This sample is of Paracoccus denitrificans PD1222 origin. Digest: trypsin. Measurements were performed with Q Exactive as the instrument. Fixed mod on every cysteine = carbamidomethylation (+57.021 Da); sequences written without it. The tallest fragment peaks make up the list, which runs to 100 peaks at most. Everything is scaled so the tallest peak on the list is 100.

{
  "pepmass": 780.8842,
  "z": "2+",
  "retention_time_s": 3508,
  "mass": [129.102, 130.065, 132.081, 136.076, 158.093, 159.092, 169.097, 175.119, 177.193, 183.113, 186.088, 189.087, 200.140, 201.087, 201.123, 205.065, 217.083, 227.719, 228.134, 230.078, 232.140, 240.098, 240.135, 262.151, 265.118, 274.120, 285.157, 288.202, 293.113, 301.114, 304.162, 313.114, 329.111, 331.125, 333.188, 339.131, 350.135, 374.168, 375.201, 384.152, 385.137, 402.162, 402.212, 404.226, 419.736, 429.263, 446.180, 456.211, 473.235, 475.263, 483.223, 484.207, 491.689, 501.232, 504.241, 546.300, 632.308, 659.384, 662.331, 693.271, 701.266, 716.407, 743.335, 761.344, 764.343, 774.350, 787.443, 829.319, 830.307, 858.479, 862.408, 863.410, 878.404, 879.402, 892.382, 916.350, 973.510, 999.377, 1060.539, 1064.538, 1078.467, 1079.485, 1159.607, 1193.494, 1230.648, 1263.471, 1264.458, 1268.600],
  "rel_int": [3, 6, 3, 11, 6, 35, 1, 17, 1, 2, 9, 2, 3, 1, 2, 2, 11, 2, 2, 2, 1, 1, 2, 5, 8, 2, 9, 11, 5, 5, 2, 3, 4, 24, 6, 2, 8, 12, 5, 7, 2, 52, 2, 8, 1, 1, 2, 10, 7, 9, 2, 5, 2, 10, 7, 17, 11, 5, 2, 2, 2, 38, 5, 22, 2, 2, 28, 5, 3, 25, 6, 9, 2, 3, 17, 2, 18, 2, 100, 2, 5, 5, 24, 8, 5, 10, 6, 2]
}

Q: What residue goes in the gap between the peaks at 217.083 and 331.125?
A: Observed difference: 114.042. Matching residue: asparagine (N). Residue mass: 114.043.

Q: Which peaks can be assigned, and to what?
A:
- y1 +R, 175.119
- y2 +S, 262.151
- y3 +A, 333.188
- y4 +A, 404.226
- y5 +A, 475.263
- y6 +A, 546.300
- y7 +I, 659.384
- y8 +G, 716.407
- y9 +A, 787.443
- y10 +A, 858.479
- y11 +D, 973.510
- y12 +S, 1060.539
- y13 +V, 1159.607
- y14 +A, 1230.648
- b2 +TD, 217.083
- b3 +N, 331.125
- b4 +A, 402.162
- b5 +V, 501.232
- y1-17, 158.093
- b3-18, 313.114
- b4-18, 384.152
- b4-17, 385.137
- b5-18, 483.223
- b5-17, 484.207
- a2, 189.087
- a4, 374.168
- a5, 473.235
- NA internal, 186.088
- DN internal, 230.078
- NAV internal, 285.157
- DNA internal, 301.114

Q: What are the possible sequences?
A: TDNAVSDAAGIAAAASR
Confidence: 99%
Another precursor seems to contribute: M[+15.9949]GETHEGASTMDWMEQEAER (3+), giving b2 205.065, y2 304.162, y3 375.201, y4 504.241, y6 761.344, b8 829.319, y7 892.382, b9 916.350, y8 1078.467, y9 1193.494, b12 1263.471